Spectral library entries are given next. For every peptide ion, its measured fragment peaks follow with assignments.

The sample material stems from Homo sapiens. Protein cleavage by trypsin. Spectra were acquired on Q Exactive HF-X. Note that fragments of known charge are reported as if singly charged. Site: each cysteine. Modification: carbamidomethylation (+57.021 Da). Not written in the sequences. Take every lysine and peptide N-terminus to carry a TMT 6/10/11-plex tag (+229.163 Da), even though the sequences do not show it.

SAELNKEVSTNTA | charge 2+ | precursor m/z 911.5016
105.826 20
110.672 22
115.423 21
125.568 22
166.469 19
167.893 19
169.370 19
179.910 22
187.852 21
196.564 22
214.299 111
214.308 212
216.098 41 internal TN
220.662 20
230.170 252 cleaved tag
317.203 64 b_1
388.239 45 b_2
392.572 34
402.455 23
402.485 22
420.620 21
448.524 27
489.286 42 a_3
517.282 107 b_3
551.337 36 b_6^2+
601.861 65
616.226 21
630.365 37 b_4
651.396 113
744.410 28 b_5
745.433 58
750.426 63 b_10-18^2+
759.432 56 b_10^2+
802.452 65
807.447 44 b_11-18^2+
844.966 75
852.982 50
858.473 36
869.457 49
880.970 42
889.484 25
902.498 56 p-18^2+
902.989 137 p-17^2+
947.543 27
999.730 24
1072.581 27
1076.587 30
1078.587 24 y_8
1230.709 534 b_7
1329.779 348 b_8
1416.809 214 b_9
1562.335 35
1631.900 285 b_11
1663.864 40
1667.870 62
1732.942 119 b_12
1789.254 28
1821.994 999 p
Confidence in the match: very strong, 99%